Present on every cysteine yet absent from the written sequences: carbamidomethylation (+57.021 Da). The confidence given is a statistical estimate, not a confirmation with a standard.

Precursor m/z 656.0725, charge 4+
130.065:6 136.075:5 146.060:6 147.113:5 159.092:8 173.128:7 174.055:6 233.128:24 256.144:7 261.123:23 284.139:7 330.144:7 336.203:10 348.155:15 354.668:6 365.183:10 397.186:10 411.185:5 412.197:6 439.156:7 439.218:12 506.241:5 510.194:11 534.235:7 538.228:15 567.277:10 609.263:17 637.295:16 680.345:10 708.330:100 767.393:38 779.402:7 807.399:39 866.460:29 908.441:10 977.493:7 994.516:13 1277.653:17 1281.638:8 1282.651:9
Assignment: VVHGEDAVPYSW(+3.99)PWQVSLQYEK
Match confidence: likely
Next best: VVHGEDAVPYSWPW(+3.99)QVSLQYEK - unlikely
Peak annotations (best match):
136.075 → Y immonium
147.113 → y1
159.092 → W immonium
233.128 → PY-CO internal
261.123 → PY internal
284.139 → y4^2
330.144 → PYS-H2O internal
336.203 → b3
348.155 → PYS internal
354.668 → b7^2
412.197 → PWQ internal
439.156 → HGED internal
439.218 → y3
538.228 → PYSW(+3.99) internal
567.277 → y4
637.295 → b6
708.330 → b7
767.393 → y6
779.402 → a8
807.399 → b8
866.460 → y7
977.493 → y8-NH3
994.516 → y8
1277.653 → y10

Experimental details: Experimental condition: organism: human gut microbiota; material: fecal microbes (stool). Digestion enzyme: trypsin. The instrument in this experiment was Orbitrap Fusion; ions were fragmented by HCD.